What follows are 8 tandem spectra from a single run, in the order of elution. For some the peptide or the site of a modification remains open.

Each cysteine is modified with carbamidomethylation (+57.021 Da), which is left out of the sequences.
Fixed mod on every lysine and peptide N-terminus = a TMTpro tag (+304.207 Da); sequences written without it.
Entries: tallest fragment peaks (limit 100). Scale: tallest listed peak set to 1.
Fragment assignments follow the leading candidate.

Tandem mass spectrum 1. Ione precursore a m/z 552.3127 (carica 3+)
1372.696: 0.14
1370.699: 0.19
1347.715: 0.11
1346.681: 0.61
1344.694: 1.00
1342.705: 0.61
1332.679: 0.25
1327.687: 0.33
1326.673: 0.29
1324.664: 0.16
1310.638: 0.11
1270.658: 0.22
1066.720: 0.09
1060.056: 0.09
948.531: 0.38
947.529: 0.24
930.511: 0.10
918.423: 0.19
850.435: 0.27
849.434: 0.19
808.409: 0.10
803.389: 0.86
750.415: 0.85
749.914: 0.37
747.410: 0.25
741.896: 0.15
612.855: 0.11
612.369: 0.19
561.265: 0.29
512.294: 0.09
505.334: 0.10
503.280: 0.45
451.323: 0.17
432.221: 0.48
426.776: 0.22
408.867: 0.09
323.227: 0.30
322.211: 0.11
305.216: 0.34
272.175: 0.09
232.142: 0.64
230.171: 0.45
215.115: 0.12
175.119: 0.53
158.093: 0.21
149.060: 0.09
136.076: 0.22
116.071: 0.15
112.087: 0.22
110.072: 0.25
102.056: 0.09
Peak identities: 102.056 (Imm-E), 112.087 (Imm-R-NH3), 158.093 (y1-NH3), 175.119 (y1), 215.115 (y2-NH3), 232.142 (y2), 305.216 (cleaved tag), 426.776 (b2^2+), 432.221 (y4), 561.265 (y5), 612.369 (b5^2+), 803.389 (y7), 918.423 (y8)
Leading candidate: KDLEEAEGR
Certainty: fairly high, 90%

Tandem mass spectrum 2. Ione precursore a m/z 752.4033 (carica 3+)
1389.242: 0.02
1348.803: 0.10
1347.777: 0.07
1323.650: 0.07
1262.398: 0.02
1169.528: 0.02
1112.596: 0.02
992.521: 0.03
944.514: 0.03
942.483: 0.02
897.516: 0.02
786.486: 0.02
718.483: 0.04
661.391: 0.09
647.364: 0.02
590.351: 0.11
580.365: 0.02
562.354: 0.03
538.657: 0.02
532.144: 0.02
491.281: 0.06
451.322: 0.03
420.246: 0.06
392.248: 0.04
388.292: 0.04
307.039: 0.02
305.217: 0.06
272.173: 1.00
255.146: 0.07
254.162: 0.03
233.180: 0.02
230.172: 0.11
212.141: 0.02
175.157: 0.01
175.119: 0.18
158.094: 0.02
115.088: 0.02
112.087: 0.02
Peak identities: 112.087 (Imm-R-NH3), 158.094 (y1-NH3), 175.119 (y1), 254.162 (y2-H2O), 255.146 (y2-NH3), 272.173 (y2), 305.217 (cleaved tag), 392.248 (a1), 420.246 (b1), 491.281 (b2), 562.354 (a3), 590.351 (b3), 661.391 (b4), 944.514 (b7), 992.521 (b13^2+)
Leading candidate: DAVAPGEYKAEEDPR
Certainty: high, 99%

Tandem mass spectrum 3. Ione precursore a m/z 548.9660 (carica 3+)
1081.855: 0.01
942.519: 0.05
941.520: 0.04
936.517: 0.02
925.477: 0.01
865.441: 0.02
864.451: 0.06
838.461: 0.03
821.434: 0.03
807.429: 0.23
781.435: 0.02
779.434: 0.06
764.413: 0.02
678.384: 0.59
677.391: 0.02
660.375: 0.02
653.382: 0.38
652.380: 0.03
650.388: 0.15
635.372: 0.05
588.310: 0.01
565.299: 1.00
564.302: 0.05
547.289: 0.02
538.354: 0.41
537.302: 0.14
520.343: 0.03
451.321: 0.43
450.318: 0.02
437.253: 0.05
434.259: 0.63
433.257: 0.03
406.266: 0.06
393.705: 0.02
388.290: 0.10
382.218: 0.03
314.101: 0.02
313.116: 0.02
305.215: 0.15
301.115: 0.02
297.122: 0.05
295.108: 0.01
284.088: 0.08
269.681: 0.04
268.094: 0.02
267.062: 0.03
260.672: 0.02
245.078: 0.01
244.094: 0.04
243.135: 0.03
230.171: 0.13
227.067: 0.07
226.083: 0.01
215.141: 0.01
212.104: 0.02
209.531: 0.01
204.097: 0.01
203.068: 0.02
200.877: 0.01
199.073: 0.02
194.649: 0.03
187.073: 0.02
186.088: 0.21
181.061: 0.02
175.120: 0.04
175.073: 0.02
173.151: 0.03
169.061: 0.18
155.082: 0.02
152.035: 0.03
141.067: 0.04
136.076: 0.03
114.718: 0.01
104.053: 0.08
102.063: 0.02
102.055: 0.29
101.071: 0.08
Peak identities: 101.071 (Imm-Q), 102.055 (Imm-E), 104.053 (Imm-M), 169.061 (internal EG-H2O), 175.073 (internal DS-CO), 186.088 (internal GQ), 187.073 (internal EG), 203.068 (internal DS), 215.141 (internal LE-CO), 243.135 (internal LE), 244.094 (internal QD), 260.672 (y2-H2O^2+), 269.681 (y2^2+), 301.115 (internal GQD), 305.215 (cleaved tag), 382.218 (y4-H2O^2+), 406.266 (a1), 434.259 (b1), 451.321 (y1), 520.343 (y2-H2O), 537.302 (a2), 538.354 (y2), 547.289 (b2-H2O), 565.299 (b2), 635.372 (y3-H2O), 650.388 (a3), 653.382 (y3), 660.375 (b3-H2O), 678.384 (b3), 764.413 (y4-NH3), 779.434 (a4), 781.435 (y4), 807.429 (b4), 821.434 (y5-NH3), 838.461 (y5), 864.451 (b5)
Leading candidate: EMLEGQDSK
Certainty: high, 99%

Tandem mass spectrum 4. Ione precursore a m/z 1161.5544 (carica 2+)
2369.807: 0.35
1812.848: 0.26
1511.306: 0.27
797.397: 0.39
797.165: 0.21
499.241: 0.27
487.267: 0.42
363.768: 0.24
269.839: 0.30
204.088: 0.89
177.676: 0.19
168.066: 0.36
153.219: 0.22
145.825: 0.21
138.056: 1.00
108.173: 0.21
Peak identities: 487.267 (y4), 797.397 (b6)
Leading candidate: SGSSSSSSGNPASQFYPQSR
Certainty: low, 60%
Other contenders: something unlisted (low, 40%)

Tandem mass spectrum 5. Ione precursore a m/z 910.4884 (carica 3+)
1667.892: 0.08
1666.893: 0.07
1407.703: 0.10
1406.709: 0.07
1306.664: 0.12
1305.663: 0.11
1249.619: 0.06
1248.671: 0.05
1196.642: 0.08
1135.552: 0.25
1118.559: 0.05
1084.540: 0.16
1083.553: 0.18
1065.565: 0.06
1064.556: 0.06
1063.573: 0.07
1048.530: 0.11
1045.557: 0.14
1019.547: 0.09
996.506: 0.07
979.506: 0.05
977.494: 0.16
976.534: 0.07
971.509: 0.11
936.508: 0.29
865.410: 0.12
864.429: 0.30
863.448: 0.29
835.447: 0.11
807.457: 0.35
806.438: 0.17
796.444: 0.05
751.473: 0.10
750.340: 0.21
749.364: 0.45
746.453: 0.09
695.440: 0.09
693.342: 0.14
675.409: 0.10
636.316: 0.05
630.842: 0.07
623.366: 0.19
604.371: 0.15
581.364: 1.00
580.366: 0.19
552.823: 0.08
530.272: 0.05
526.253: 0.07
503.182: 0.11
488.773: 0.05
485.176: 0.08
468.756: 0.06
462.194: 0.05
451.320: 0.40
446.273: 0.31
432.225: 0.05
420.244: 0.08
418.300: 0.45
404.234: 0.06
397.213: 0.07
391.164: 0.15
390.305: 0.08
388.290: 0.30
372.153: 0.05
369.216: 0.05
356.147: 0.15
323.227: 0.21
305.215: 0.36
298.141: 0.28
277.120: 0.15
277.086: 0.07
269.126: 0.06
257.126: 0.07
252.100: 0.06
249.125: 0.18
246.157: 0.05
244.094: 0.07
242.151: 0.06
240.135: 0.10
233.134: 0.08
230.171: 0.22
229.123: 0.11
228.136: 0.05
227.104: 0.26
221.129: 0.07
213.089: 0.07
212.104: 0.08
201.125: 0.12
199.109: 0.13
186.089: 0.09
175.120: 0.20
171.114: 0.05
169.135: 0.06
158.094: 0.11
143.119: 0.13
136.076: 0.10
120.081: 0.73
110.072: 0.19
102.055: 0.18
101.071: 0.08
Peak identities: 102.055 (Imm-E), 305.215 (cleaved tag), 420.244 (b1), 451.320 (y1), 580.366 (y2), 636.316 (b3), 693.342 (b4), 835.447 (a6), 863.448 (b6), 976.534 (b7), 979.506 (y6-NH3), 1045.557 (b8-H2O), 1063.573 (b8), 1666.893 (y14), 1667.892 (y14 M+1)
Leading candidate: DSEGLGISIIGMGAGADMGLEK
Certainty: fairly high, 90%

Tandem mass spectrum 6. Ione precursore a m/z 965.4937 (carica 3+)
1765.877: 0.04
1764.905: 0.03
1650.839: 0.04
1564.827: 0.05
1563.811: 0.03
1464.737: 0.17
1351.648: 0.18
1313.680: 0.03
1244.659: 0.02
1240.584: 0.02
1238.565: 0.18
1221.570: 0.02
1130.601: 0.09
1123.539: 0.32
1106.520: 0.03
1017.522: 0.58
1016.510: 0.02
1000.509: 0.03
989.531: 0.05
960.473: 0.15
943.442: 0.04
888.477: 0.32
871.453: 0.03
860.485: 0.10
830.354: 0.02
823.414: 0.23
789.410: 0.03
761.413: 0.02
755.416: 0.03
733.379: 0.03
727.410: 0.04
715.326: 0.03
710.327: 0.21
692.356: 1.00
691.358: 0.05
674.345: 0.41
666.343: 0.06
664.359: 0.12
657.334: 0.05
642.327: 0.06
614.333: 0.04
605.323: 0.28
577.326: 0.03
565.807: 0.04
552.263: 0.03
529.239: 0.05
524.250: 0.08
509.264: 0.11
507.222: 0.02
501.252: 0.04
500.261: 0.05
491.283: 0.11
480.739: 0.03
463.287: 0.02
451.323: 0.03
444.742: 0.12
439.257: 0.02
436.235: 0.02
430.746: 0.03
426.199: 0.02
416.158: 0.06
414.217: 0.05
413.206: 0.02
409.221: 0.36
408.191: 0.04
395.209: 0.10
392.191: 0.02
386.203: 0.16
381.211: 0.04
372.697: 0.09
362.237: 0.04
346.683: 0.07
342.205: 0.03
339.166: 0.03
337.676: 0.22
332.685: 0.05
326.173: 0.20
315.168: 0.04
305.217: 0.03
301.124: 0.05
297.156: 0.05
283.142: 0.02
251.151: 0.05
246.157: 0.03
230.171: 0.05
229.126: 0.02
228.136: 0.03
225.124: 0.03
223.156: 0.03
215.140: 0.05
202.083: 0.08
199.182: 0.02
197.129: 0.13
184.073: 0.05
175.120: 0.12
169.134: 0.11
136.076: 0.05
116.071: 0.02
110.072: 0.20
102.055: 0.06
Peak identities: 102.055 (Imm-E), 110.072 (Imm-H), 136.076 (Imm-Y), 169.134 (internal PV-CO), 175.120 (y1), 184.073 (internal NS-H2O), 197.129 (internal PV), 202.083 (internal NS), 223.156 (internal HL-CO), 228.136 (internal IN), 246.157 (y2), 251.151 (internal HL), 297.156 (internal INS-H2O), 305.217 (cleaved tag), 315.168 (internal INS), 326.173 (internal PVE), 342.205 (internal VEI), 362.237 (b1), 392.191 (y3-NH3), 409.221 (y3), 413.206 (internal SPVE), 414.217 (internal YHL), 416.158 (internal DYH), 439.257 (internal PVEI), 463.287 (a2), 480.739 (y7^2+), 491.283 (b2), 507.222 (y4-NH3), 524.250 (y4), 529.239 (internal LDYH), 552.263 (internal HLWD), 577.326 (a3), 605.323 (b3), 664.359 (a4), 674.345 (b4-H2O), 692.356 (b4), 710.327 (y5), 761.413 (a5), 789.410 (b5), 823.414 (y6), 860.485 (a6), 871.453 (b6-NH3), 888.477 (b6), 943.442 (y7-NH3), 960.473 (y7), 989.531 (a7), 1017.522 (b7), 1106.520 (y8-NH3), 1123.539 (y8), 1130.601 (b8), 1238.565 (y9), 1244.659 (b9), 1313.680 (b10-H2O), 1351.648 (y10), 1464.737 (y11), 1563.811 (y12), 1564.827 (y12 M+1), 1650.839 (y13)
Leading candidate: GENSPVEINSVLLDYHLWDYAR
Certainty: high, 99%

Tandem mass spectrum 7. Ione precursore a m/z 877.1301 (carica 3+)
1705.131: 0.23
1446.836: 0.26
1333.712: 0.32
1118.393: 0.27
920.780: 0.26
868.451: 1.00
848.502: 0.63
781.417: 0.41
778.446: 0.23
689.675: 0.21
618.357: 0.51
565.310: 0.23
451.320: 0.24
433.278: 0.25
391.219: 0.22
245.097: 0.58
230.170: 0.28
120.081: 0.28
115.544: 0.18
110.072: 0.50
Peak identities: 245.097 (internal PM[Oxidation]), 433.278 (b1), 565.310 (y5), 618.357 (b3), 781.417 (b4), 848.502 (y8), 868.451 (b5), 1333.712 (y12)
Leading candidate: QGQYSPM[Oxidation]AIEEQVAVIYAGVR
Certainty: fairly high, 90%

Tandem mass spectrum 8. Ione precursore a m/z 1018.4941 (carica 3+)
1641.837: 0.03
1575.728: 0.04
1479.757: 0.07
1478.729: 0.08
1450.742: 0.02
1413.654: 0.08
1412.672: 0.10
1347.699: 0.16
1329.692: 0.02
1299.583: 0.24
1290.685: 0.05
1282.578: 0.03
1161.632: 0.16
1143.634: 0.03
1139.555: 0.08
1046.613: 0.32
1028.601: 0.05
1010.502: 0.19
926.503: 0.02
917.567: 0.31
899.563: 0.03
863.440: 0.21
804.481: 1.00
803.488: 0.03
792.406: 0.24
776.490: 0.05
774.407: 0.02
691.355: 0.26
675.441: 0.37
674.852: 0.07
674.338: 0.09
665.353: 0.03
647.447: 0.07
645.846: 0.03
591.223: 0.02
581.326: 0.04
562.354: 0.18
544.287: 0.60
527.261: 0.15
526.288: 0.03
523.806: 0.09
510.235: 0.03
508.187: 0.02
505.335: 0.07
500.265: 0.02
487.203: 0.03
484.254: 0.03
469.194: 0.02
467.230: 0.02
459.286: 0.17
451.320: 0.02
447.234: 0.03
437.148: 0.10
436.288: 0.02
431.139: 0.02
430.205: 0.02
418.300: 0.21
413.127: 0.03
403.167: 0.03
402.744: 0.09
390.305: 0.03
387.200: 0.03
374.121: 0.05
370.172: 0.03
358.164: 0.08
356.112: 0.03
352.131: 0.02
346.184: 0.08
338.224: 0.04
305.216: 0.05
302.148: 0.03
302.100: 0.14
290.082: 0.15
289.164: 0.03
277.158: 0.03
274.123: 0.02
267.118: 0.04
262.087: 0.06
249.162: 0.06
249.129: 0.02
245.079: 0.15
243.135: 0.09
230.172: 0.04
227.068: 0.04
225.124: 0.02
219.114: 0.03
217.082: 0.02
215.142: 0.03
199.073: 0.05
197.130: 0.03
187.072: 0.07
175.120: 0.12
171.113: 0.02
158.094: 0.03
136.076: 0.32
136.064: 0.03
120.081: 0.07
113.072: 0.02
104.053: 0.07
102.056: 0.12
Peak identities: 102.056 (Imm-E), 104.053 (Imm-M), 120.081 (Imm-F), 136.076 (Imm-Y), 158.094 (y1-NH3), 171.113 (internal GL), 175.120 (y1), 187.072 (internal EG), 215.142 (internal LE-CO), 217.082 (internal ED-CO), 219.114 (internal FA), 225.124 (internal LE-H2O), 227.068 (internal ED-H2O), 243.135 (internal LE), 245.079 (internal ED), 249.162 (internal YI-CO), 262.087 (internal CE-CO), 274.123 (internal IC), 277.158 (internal YI), 289.164 (y2), 290.082 (internal CE), 302.100 (internal DEG), 305.216 (cleaved tag), 346.184 (y3), 356.112 (internal EDE-H2O), 358.164 (internal LED), 370.172 (internal PTGN), 374.121 (internal EDE), 390.305 (a1), 403.167 (internal ICE), 418.300 (b1), 430.205 (y4-NH3), 431.139 (internal EDEG), 437.148 (internal CEF), 447.234 (y4), 467.230 (internal FATF), 487.203 (internal ELED), 505.335 (b2), 508.187 (internal CEFA), 527.261 (y5-NH3), 544.287 (y5), 562.354 (b3), 647.447 (a4), 674.338 (y6-NH3), 675.441 (b4), 691.355 (y6), 776.490 (a5), 792.406 (y7), 804.481 (b5), 863.440 (y8), 899.563 (b6-H2O), 917.567 (b6), 1010.502 (y9), 1028.601 (b7-H2O), 1046.613 (b7), 1139.555 (y10), 1143.634 (b8-H2O), 1161.632 (b8), 1290.685 (b9), 1299.583 (y11), 1329.692 (b10-H2O), 1347.699 (b10), 1412.672 (y12), 1450.742 (a11), 1478.729 (b11), 1575.728 (y13)
Leading candidate: LSGLELEDEGMYICEFATFPTGNR
Certainty: high, 99%

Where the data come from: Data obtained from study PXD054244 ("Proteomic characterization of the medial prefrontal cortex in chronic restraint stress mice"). The biological material was derived from Mus musculus. The sample: material: medial prefrontal cortex. Cleaved with trypsin. Which instrument? Orbitrap Fusion Lumos.